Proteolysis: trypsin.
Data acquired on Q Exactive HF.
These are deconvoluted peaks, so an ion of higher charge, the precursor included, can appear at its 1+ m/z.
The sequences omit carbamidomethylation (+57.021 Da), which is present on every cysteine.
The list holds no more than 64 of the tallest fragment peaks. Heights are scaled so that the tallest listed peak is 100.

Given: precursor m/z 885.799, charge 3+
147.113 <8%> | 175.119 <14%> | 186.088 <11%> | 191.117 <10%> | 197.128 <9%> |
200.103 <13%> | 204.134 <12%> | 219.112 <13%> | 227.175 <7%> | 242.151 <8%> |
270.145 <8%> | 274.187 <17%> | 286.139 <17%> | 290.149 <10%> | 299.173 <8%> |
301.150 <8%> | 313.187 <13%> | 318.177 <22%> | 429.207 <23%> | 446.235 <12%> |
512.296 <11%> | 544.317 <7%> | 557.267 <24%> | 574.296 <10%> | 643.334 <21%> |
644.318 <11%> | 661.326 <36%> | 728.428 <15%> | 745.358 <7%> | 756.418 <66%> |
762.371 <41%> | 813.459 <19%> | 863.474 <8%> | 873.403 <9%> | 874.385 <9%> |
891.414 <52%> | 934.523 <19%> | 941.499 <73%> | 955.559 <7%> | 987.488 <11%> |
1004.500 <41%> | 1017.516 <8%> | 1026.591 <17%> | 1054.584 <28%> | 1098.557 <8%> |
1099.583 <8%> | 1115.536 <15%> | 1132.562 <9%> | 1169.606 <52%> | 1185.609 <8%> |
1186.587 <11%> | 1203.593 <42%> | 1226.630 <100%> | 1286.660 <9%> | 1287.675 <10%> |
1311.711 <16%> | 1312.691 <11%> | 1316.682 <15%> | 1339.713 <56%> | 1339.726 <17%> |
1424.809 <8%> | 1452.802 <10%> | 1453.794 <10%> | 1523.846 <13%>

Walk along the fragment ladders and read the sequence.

Charge 3+ and m/z 885.799 put the neutral mass of the precursor at 2654.375 Da.

y series, read from the C-terminus, beginning at water plus a proton (19.018):
y1 147.113: +128.095 = K
y2 204.134: +57.021 = G
y3 318.177: +114.043 = N
y4 446.235: +128.058 = Q
y5 574.296: +128.061 = Q
y6 661.326: +87.030 = S
y7 762.371: +101.045 = T
y8 891.414: +129.043 = E
y9 1004.500: +113.086 = L/I
y10 1132.562: +128.062 = Q
y11 1203.593: +71.031 = A
y12 1316.682: +113.089 = L/I
Delta mass, final y ion to intact peptide (MH+): 1338.70 = an open gap

b series, N-terminal residue first, counted from a proton (1.007):
b ion 512.296: +511.289 = an open gap
b ion 643.334: +131.038 = M
b ion 756.418: +113.084 = L/I
b ion 941.499: +185.081 = a gap consistent with A + N, or G + Q
b ion 1054.584: +113.085 = L/I
b ion 1169.606: +115.022 = D
b ion 1226.630: +57.024 = G
b ion 1339.713: +113.083 = L/I
b ion 1452.802: +113.089 = L/I
b ion 1523.846: +71.044 = A

Partial sequence: [gap 511.289]ML[gap 185.081]LDGLLAQLETSQQNGK. Mass does not tell L from I, so L stands for either.

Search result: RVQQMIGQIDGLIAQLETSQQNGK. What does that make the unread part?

RVQQ accounts for the 511.289 gap (calc. 511.287).
GQ accounts for the 185.081 gap (calc. 185.080).
Peptide mass: 2654.381 Da (calculated).

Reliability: 99%
Annotation:
mz,ion
147.113,y1
186.088,internal GQ
200.103,internal AQ
204.134,y2
227.175,internal LI
242.151,internal QI
286.139,internal IDG
299.173,internal IGQ
301.150,y3-NH3
313.187,internal IAQ
318.177,y3
429.207,y4-NH3
446.235,y4
512.296,b4
557.267,y5-NH3
574.296,y5
643.334,b5
661.326,y6
728.428,a6
756.418,b6
762.371,y7
873.403,y8-H2O
874.385,y8-NH3
891.414,y8
941.499,b8
1004.500,y9
1026.591,a9
1054.584,b9
1115.536,y10-NH3
1132.562,y10
1169.606,b10
1203.593,y11
1226.630,b11
1311.711,a12
1316.682,y12
1339.713,b12
1424.809,a13
1452.802,b13
1453.794,b13 isotope
1523.846,b14